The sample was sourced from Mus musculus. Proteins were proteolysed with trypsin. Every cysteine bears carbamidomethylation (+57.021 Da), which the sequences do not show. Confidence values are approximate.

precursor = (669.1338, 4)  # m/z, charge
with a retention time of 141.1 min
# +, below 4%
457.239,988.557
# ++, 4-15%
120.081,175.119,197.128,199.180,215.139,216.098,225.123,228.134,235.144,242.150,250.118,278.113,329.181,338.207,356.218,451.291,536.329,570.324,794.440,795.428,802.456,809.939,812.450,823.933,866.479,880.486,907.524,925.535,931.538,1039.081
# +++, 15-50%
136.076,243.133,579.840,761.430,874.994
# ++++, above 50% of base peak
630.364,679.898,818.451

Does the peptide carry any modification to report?
Modifications to report: none.

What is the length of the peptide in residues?
23 residues.

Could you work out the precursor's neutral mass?
Result 2672.506 Da; calc: (m/z − 1.00728) × 4.

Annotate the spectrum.
- y1, 175.119
- y7, 802.456
- y9++, 536.329
- y10++, 579.840
- y11++, 630.364
- y12++, 679.898
- y13++, 761.430
- y14++, 818.451
- y15++, 874.994
- y16++, 931.538
- y17++, 988.557
- y18++, 1039.081
- b2, 243.133
- b3, 356.218
- b7, 812.450
- b8, 925.535
- y14-NH3++, 809.939
- y15-NH3++, 866.479
- b2-H2O, 225.123
- b3-H2O, 338.207
- b4-H2O, 451.291
- b7-H2O, 794.440
- b7-NH3, 795.428
- b8-H2O, 907.524
- a2, 215.139
- int. TN, 216.098
- int. NL, 228.134
- int. LQ, 242.150
- int. NY-CO, 250.118
- int. NY, 278.113
- int. TNL, 329.181
- int. LQTN, 457.239
- F immonium, 120.081
- Y immonium, 136.076

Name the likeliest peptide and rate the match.
ELLLQTNLINYVTSIRPNIFVGR (confidence 99%)

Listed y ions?
y1, y7, y9, y10, y11, y12, y13, y14, y15, y16, y17 and y18.

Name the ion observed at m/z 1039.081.
m/z 1039.081 is due to y18++, that is, the last 18 residues (TNLINYVTSIRPNIFVGR), charge 2+.

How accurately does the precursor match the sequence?
Against the calculated m/z of 669.1326, the error is +1.8 ppm.